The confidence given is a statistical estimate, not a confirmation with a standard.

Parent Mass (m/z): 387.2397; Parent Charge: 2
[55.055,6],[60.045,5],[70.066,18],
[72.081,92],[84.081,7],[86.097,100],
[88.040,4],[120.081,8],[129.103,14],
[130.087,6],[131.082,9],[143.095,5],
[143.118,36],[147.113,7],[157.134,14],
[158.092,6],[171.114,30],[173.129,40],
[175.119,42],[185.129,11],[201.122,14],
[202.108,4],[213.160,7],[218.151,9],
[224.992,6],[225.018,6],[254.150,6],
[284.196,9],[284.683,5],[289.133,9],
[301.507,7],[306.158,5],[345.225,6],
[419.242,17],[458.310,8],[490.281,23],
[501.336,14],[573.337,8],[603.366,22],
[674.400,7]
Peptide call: VALALMR - 99%
PTMs: none; Molecular formula: C34H64N10O8S; Monoisotopic mass: 772.4629 Da; Precursor mass error: +2.5 ppm; Intensity explained: 65%; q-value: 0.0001; Order not fixed by the main ion series: none
Assignments:
* 175.119 = y1
* 306.158 = y2
* 419.242 = y3
* 490.281 = y4
* 603.366 = y5
* 674.400 = y6
* 171.114 = b2
* 284.196 = b3
* 158.092 = y1-NH3
* 289.133 = y2-NH3
* 143.118 = a2
* 157.134 = int(AL-CO)
* 185.129 = int(AL)
* 72.081 = imm(V)
* 86.097 = imm(L/I)

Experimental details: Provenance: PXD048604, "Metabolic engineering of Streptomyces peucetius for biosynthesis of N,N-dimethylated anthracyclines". The sample was prepared from Streptomyces peucetius subsp. caesius. Enzymatic digestion was performed using trypsin. MS instrument: Q Exactive HF | fragmentation: HCD.